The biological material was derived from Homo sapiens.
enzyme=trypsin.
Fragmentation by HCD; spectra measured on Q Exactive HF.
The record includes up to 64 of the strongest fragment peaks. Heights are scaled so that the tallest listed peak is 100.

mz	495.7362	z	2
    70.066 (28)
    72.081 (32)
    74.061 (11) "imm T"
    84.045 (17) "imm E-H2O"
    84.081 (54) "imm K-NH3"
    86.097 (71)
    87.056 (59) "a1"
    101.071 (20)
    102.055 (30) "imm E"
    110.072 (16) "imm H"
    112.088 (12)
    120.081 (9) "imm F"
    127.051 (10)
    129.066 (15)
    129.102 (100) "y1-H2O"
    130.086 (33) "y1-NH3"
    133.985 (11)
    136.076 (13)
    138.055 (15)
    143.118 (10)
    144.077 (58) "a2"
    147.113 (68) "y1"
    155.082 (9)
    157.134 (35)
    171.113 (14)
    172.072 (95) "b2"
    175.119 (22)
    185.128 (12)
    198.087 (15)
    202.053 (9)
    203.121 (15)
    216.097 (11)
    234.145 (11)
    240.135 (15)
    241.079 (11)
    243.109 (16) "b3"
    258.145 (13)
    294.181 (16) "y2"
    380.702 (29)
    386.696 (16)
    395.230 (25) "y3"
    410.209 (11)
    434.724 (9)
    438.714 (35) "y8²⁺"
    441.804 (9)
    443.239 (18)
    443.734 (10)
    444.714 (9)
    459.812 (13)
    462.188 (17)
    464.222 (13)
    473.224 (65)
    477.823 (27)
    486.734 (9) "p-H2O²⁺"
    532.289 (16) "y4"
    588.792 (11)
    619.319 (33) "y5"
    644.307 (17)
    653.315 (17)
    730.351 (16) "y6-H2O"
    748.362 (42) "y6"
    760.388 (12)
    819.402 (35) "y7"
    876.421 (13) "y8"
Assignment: [+57.0215]-GGAESHTFK
Reliability: 90%
Also possible: none in contention
Formula: C42H63N13O15; Calculated mass: 989.4567 Da; Error: +1.2 ppm; Bond coverage: 8 of 8; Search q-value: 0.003; Source protein: Cysteine-rich protein 1 (CRIP1, P50238); Neutral mass: 989.458 Da